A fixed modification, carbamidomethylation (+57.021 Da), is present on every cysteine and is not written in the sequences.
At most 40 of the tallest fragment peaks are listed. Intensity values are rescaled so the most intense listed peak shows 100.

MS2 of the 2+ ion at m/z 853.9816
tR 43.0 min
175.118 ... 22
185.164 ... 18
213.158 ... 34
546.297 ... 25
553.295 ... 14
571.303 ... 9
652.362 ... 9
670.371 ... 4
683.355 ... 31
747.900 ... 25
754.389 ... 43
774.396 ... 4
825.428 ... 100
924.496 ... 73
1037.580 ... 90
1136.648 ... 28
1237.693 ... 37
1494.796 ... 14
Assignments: y_1 at 175.118 | y_5 at 546.297 | y_6 at 683.355 | y_7 at 754.389 | y_8 at 825.428 | y_9 at 924.496 | y_10 at 1037.580 | y_11 at 1136.648 | y_12 at 1237.693 | y_15 at 1494.796 | y_15 2+ at 747.900 | b_2 at 213.158 | b_6 at 571.303 | b_7 at 670.371 | b_6-H2O at 553.295 | b_7-H2O at 652.362 | a_2 at 185.164
ID: VLAGETVLVAAHGNSLR, probability 0.99
Monoisotopic mass: 1705.9475 Da
Precursor mass error: +0.7 ppm
Share of listed intensity explained: 99%
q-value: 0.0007

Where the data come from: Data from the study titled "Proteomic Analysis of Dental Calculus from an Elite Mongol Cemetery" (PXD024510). Experimental condition: organism: Homo sapiens; material: dental calculus (archaeological); extract: SP3 protein extraction, trypsin digest. The digesting enzyme was trypsin. Data acquired on Q Exactive.